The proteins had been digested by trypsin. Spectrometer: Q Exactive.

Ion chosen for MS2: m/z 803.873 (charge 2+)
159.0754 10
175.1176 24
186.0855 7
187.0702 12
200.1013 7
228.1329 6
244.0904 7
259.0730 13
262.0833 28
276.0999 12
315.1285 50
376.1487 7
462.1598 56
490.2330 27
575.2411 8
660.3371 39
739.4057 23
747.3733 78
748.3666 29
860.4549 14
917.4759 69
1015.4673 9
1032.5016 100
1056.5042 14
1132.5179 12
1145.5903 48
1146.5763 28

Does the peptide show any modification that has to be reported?
Yes, oxidation on M4.

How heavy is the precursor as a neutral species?
Neutral mass: 1605.731 Da; formula: (m/z − 1.00728) × 2.

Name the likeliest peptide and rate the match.
  DAQM[Oxidation]IDGLSGLSNNR | fairly high

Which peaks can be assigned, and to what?
y1 175.1176; y4 490.2330; y6 660.3371; y7 747.3733; y8 860.4549; y9 917.4759; y10 1032.5016; y11 1145.5903; b2 187.0702; b3 315.1285; b4 462.1598; b5 575.2411; y10-NH3 1015.4673; a2 159.0754; int AQ 200.1013; int QM[Oxidation] 276.0999; int M[Oxidation]ID 376.1487

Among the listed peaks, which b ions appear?
b2, b3, b4 and b5.

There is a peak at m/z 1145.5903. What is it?
mz=1145.5903; ion=y11; description=the last 11 residues (IDGLSGLSNNR), charge 1+